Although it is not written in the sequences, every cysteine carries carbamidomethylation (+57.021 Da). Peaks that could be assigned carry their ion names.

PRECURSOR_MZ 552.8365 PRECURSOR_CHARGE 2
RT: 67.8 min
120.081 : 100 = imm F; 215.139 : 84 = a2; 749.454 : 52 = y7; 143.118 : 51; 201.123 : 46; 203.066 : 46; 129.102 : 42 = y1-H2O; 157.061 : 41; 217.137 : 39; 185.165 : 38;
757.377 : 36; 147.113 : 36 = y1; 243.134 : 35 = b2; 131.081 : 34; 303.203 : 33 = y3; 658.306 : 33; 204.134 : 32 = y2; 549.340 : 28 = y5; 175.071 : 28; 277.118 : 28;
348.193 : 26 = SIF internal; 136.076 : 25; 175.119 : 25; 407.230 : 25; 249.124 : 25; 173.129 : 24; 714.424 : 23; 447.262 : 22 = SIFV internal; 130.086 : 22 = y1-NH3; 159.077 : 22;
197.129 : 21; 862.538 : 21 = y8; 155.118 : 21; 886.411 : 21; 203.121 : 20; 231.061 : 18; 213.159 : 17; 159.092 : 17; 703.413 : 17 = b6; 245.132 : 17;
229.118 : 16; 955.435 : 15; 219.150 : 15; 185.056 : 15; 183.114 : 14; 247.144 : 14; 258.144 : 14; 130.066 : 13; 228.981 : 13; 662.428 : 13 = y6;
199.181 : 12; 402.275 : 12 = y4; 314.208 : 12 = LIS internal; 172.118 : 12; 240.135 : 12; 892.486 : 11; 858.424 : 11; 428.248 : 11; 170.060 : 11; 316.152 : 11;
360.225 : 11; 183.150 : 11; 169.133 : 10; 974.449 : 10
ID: ELISIFVVGK (prob. 0.99)
Modified residues: none; Chemical formula: C53H89N11O14; Calculated mass: 1103.6590 Da; Intensity explained: 37%; Cleavages seen: 8 of 9; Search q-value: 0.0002; Observed mass: 1103.658 Da

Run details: Conditions of this sample: organism: Metallosphaera javensis; material: whole cells; treatment: none (host monoculture). Proteolysis: trypsin. MS instrument: Orbitrap Exploris 480 | fragmentation: HCD.